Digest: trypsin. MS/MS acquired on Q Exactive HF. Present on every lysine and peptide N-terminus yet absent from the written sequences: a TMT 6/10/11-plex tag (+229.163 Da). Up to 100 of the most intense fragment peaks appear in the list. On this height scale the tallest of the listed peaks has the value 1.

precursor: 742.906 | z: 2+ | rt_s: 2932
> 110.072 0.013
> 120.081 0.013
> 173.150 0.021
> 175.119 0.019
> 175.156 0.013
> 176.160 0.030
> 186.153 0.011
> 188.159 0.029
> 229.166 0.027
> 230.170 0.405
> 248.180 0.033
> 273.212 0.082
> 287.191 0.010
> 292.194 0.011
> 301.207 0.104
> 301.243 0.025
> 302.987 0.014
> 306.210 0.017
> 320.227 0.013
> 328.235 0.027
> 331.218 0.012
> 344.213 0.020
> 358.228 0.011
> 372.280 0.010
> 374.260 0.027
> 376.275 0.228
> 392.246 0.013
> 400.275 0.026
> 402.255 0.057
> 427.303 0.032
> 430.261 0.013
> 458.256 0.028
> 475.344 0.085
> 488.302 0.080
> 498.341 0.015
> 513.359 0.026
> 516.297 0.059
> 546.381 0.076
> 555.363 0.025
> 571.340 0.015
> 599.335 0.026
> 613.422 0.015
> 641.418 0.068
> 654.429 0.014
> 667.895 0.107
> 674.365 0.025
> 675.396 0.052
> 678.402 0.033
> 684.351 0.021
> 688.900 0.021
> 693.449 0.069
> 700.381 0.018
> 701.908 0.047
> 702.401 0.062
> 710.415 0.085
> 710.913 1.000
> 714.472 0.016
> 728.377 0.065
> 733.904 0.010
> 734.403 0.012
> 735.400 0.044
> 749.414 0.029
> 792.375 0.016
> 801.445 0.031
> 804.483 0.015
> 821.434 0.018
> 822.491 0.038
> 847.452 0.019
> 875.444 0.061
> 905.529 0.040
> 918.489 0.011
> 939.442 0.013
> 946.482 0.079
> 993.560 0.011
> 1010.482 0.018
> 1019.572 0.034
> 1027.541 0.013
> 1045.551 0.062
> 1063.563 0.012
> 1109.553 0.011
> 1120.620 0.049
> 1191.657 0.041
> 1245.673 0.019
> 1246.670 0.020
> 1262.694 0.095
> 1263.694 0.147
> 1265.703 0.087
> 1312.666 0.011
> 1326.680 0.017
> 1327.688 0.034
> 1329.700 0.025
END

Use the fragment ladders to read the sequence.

The 2+ precursor at m/z 742.906 corresponds to a neutral mass of 1483.797 Da.

y ions read from the C-terminal end; the starting point is water plus a proton (19.018):
y1 376.275: +357.257 = K(+229.16)
y2 475.344: +99.069 = V
y3 546.381: +71.037 = A
y4 693.449: +147.068 = F
y5 822.491: +129.042 = E
Beyond the last y ion, up to the whole peptide (MH+): 662.31 = an unassigned stretch

b series, read from the N-terminus, starting from a proton (1.007):
b1 301.207: +300.200 = A with the terminal +229.16
b2 402.255: +101.048 = T
b3 516.297: +114.042 = N
b5 792.375: +276.078 = a gap that fits E + M(+15.99) (order open)
b6 939.442: +147.067 = F
b7 1010.482: +71.040 = A
b8 1109.553: +99.071 = V
Last b ion to MH+ minus water: 357.24 = K(+229.16)

Joining the ladders at b 516.297 and y 822.491: 147.02 = M(+15.99)

The spectrum matches ATNM(+15.99)EFAVK, whose calculated mass is 1483.811 Da.

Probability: 0.99
Assigned peaks: 120.081 is imm. F | 230.170 is whole tag | 273.212 is a1 | 301.207 is b1 | 374.260 is a2 | 376.275 is y1 | 402.255 is b2 | 475.344 is y2 | 488.302 is a3 | 516.297 is b3 | 546.381 is y3 | 599.335 is b4-64 | 693.449 is y4 | 710.913 is parent-64^2 | 728.377 is b5-64 | 733.904 is parent-18^2 | 734.403 is parent-17^2 | 792.375 is b5 | 804.483 is y5-18 | 822.491 is y5 | 875.444 is b6-64 | 905.529 is y6-64 | 939.442 is b6 | 946.482 is b7-64 | 1010.482 is b7 | 1019.572 is y7-64 | 1045.551 is b8-64 | 1109.553 is b8 | 1120.620 is y8-64